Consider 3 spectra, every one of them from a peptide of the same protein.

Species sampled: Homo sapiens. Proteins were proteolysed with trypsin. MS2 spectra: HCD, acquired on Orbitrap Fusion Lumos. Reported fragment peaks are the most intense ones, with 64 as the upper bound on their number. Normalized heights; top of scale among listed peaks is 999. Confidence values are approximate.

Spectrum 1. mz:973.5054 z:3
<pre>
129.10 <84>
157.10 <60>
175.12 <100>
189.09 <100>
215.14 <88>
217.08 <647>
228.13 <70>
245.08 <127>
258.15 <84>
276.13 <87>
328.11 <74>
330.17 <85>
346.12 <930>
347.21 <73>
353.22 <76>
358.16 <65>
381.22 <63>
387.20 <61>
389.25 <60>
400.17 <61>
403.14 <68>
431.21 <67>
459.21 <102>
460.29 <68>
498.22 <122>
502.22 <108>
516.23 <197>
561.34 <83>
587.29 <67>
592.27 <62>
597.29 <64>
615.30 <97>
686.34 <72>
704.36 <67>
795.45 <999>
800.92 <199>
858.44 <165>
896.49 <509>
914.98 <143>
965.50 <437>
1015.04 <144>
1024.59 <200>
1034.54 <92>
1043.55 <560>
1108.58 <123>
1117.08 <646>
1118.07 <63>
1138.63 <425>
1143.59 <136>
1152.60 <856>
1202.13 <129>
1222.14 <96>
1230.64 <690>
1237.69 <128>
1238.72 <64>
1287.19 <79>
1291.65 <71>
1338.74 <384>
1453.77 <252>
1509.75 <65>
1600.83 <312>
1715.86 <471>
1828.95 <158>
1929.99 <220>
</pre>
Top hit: TDEIGVAFGVTIDFDTVNKTPHTATLR [probable]
Identified fragments: {"GV-28 internal": 129.10, "GV internal": 157.10, "y1": 175.12, "a2": 189.09, "TI internal": 215.14, "b2": 217.08, "GVA internal": 228.13, "DE internal": 245.08, "GVT internal": 258.15, "AFG internal": 276.13, "b3-18": 328.11, "TID internal": 330.17, "b3": 346.12, "DEI internal": 358.16, "y3": 389.25, "a4": 431.21, "b4": 459.21, "y4": 460.29, "b5-18": 498.22, "b5": 516.23, "y5": 561.34, "b6-18": 597.29, "b6": 615.30, "b7": 686.34, "y7": 795.45, "y14^2": 800.92, "y15^2": 858.44, "y8": 896.49, "y16^2": 914.98, "y17^2": 965.50, "y18^2": 1015.04, "y9": 1024.59, "y19-18^2": 1034.54, "y19^2": 1043.55, "y20-17^2": 1108.58, "y20^2": 1117.08, "y10": 1138.63, "y21-18^2": 1143.59, "y21^2": 1152.60, "y22^2": 1202.13, "y23-17^2": 1222.14, "y23^2": 1230.64, "y11": 1237.69, "y24^2": 1287.19, "y12": 1338.74, "y13": 1453.77, "y14": 1600.83, "y15": 1715.86, "y16": 1828.95, "y17": 1929.99}

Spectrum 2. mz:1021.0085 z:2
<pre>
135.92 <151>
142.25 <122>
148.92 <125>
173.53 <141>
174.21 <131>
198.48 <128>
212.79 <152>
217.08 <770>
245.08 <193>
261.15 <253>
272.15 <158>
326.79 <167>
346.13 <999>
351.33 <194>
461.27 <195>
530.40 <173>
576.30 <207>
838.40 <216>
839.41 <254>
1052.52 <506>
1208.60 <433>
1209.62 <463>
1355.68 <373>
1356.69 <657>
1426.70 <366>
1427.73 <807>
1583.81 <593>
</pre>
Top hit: TDEIGVAFGVTIDFDTVNK [confident]
Identified fragments: {"b2": 217.08, "DE internal": 245.08, "y2": 261.15, "b3": 346.13, "y4": 461.27, "y5": 576.30, "y7": 838.40, "y9": 1052.52, "y11": 1208.60, "y11 13C": 1209.62, "y12": 1355.68, "y13": 1426.70}

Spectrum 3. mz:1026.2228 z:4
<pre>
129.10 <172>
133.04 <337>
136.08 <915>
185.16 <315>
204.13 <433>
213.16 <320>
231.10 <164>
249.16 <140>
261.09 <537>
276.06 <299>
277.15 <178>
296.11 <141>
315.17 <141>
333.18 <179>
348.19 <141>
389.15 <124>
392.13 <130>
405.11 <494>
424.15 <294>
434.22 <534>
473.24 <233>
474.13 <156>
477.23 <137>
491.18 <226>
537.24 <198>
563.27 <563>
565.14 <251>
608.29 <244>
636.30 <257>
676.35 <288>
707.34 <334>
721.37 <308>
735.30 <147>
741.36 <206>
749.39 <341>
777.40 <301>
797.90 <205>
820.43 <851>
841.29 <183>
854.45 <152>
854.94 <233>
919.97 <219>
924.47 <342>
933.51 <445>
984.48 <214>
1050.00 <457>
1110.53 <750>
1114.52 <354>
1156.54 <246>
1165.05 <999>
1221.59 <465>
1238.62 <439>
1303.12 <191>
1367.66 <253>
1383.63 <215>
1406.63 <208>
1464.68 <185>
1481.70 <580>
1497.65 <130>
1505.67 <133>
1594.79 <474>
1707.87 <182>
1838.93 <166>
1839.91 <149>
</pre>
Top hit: LVMEYLAIC(+57.02)DEC(+57.02)YITEMEMLLNEKGEFTIETEGK [confident]
Identified fragments: {"y1-18": 129.10, "Imm-C(cam)": 133.04, "Imm-Y": 136.08, "a2": 185.16, "y2": 204.13, "b2": 213.16, "TE internal": 231.10, "YL-28 internal": 249.16, "ME internal": 261.09, "C(+57.02)D internal": 276.06, "YL internal": 277.15, "y3-18": 315.17, "y3": 333.18, "YLA internal": 348.19, "IC(+57.02)D internal": 389.15, "MEM internal": 392.13, "C(+57.02)DE internal": 405.11, "MEY internal": 424.15, "y4": 434.22, "b4": 473.24, "EYLA internal": 477.23, "TEME internal": 491.18, "MEYL internal": 537.24, "y5": 563.27, "C(+57.02)DEC(+57.02) internal": 565.14, "b5": 636.30, "y6": 676.35, "y13^2": 741.36, "b6": 749.39, "y7": 777.40, "y14^2": 797.90, "b7": 820.43, "y15^2": 854.45, "y15^2 13C": 854.94, "y16^2": 919.97, "y8": 924.47, "b8": 933.51, "y17^2": 984.48, "y18^2": 1050.00, "y10": 1110.53, "y19^2": 1114.52, "y20-17^2": 1156.54, "y20^2": 1165.05, "y21^2": 1221.59, "y11": 1238.62, "y22^2": 1303.12, "y12": 1367.66, "y13-17": 1464.68, "y13": 1481.70, "b12": 1497.65, "y14": 1594.79, "y15": 1707.87, "y16": 1838.93}

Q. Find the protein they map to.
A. Glycine--tRNA ligase (GARS1, P41250).

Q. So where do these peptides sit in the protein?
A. LVMEYLAICDECYITEMEMLLNEKGEFTIETEGK (514-547), TDEIGVAFGVTIDFDTVNK (661-679), TDEIGVAFGVTIDFDTVNKTPHTATLR (661-687).

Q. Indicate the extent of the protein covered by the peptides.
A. Residues covered: 61; residues in the protein: 739; coverage: 8%.